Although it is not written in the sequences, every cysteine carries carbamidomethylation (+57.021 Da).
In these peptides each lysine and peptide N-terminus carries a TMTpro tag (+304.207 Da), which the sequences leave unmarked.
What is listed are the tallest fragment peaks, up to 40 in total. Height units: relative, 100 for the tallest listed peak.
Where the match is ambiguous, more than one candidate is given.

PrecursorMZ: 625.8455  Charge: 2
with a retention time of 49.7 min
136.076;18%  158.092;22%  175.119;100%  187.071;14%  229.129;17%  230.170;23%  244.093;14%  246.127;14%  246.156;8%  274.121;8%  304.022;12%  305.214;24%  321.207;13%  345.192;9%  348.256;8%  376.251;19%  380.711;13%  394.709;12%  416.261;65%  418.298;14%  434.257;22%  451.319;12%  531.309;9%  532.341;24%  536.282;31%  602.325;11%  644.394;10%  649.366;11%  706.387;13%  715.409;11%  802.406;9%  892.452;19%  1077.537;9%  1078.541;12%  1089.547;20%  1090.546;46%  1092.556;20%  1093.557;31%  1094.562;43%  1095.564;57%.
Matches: {"ACIGEGLAR": 0.99}
Mods: only the fixed ones; Calculated mass: 1249.6773 Da; Error: -0.7 ppm; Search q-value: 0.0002; From protein: Cytochrome P450 2C70 (Cyp2c70, P19225); Residues: 433-441; Organism: Rattus norvegicus; Measured neutral mass: 1249.676 Da
Peaks accounted for: 158.092 is y1-NH3, 175.119 is y1, 229.129 is y2-NH3, 244.093 is int. GEG, 246.156 is y2, 305.214 is intact tag, 348.256 is a1, 376.251 is b1, 416.261 is y4, 536.282 is b2, 602.325 is y6, 649.366 is b3, 706.387 is b4, 715.409 is y7, 892.452 is b6

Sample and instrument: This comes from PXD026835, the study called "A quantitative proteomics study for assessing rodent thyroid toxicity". The sample analysed here came from Rattus norvegicus. Sample conditions: strain: Wistar (RjHan:WI), male; material: liver; fraction: 2. Protease for the digest: trypsin. The spectra come from Q Exactive HF, and fragmentation was by HCD.